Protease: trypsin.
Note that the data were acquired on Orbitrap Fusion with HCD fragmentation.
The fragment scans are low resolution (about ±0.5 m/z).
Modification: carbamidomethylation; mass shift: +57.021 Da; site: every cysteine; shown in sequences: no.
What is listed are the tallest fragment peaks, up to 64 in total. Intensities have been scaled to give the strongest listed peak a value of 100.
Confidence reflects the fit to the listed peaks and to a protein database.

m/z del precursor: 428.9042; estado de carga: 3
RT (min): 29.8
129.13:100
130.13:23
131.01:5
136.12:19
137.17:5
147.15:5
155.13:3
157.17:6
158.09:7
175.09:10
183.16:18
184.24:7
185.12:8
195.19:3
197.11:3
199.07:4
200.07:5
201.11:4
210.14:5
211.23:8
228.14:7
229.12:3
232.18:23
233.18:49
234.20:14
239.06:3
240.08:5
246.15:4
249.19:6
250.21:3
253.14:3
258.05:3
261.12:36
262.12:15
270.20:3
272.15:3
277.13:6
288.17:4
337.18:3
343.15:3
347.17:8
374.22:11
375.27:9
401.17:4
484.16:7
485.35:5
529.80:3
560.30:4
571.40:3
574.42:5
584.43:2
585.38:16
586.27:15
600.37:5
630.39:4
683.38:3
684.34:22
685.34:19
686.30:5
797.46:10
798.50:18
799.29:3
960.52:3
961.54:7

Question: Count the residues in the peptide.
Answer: The peptide has 11 residues.

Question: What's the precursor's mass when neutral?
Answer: 1283.691 Da, found by subtracting 1.00728 from the m/z and multiplying the difference by 3.

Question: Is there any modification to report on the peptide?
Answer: No modification to report.

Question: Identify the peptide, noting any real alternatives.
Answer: {"KVPYIVTHDGR": 0.99}

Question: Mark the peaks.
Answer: 232.18 y2, 684.34 y6, 136.12 Imm-Y, 585.38 y5, 175.09 y1, 797.46 y7, 347.17 y3, 158.09 y1-NH3, 228.14 b2, 484.16 y4, 210.14 b2-H2O, 683.38 b6-NH3, 960.52 y8

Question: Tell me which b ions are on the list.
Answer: b2.

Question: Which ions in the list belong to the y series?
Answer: y1, y2, y3, y4, y5, y6, y7 and y8.

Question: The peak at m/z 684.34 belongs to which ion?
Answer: m/z 684.34 is identified as y6, representing the last 6 residues (VTHDGR), charge 1+.

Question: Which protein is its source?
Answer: 40S ribosomal protein S4 (AB1Y20_009861, A0AB34K5G3), residues 135 to 145.